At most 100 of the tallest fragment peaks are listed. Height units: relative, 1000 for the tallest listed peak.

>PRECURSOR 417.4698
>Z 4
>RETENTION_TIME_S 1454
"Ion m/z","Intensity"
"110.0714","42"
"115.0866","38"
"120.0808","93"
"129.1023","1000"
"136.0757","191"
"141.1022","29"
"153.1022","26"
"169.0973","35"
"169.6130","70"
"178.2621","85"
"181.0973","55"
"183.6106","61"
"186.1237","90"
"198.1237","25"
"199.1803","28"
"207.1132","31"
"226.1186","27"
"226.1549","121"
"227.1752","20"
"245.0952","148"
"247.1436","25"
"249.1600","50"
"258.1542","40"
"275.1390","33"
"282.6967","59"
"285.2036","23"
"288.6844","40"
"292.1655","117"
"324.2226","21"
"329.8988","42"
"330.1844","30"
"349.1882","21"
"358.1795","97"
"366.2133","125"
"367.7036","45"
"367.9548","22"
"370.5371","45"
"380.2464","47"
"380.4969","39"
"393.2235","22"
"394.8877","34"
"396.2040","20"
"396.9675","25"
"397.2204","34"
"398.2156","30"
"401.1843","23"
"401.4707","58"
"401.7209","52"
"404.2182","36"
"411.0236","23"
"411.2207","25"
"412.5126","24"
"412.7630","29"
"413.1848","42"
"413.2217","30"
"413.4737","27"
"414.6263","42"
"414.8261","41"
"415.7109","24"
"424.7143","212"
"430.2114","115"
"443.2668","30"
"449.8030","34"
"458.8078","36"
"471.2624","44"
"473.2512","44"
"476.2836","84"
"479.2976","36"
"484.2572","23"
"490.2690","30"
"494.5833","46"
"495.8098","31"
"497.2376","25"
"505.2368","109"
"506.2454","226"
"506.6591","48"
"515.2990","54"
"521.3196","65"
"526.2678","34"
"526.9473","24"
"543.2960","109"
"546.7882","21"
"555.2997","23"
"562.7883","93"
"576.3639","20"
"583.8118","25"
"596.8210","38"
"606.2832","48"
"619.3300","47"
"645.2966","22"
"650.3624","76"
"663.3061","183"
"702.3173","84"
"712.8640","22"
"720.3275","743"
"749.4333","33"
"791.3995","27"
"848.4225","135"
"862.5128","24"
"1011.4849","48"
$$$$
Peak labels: y5 = 505.2368, y6 = 606.2832, y7 = 663.3061, y8 = 720.3275, y9 = 848.4225, y9(2+) = 424.7143, y10 = 1011.4849, y10(2+) = 506.2454, y11(2+) = 562.7883, y12(2+) = 619.3300, y12(3+) = 413.2217, y14(3+) = 494.5833, b2 = 186.1237, b4 = 430.2114, b5 = 543.2960, y7-H2O = 645.2966, y8-H2O = 702.3173, y9-H2O(2+) = 415.7109, y10-H2O(2+) = 497.2376, b2-NH3 = 169.0973, b4-CH4SO = 366.2133, b4-NH3 = 413.1848, b5-CH4SO = 479.2976, b5-NH3 = 526.2678, a5 = 515.2990, p-CH4SO(4+) = 401.4707, int(YKG) = 349.1882, int(PM[Oxidation]I) = 358.1795, int(PM[Oxidation]II) = 471.2624, imm Y = 136.0757, p-CH4SO(4+) iso1 = 401.7209
Best match: GKPM[Oxidation]IIYKGGTSREGG (confidence 98%)
Precursor error: -0.4 ppm; Explained intensity: 46%; Bonds covered: 9 of 15; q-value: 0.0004; Neutral mass: 1665.850 Da; Residues the ladder does not order: G1-K2, P3-M4, S12-G16

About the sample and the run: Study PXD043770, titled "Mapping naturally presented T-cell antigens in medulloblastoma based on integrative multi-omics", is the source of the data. The specimen is from Homo sapiens. Sample details: material: brain tumor tissue; clinical group: medulloblastoma; extract: HLA class II immunoprecipitation (Tü39 and L243). No enzymatic digestion preceded the measurement of these peptides. Peptides were fragmented with HCD and the spectra were recorded on Orbitrap Fusion Lumos.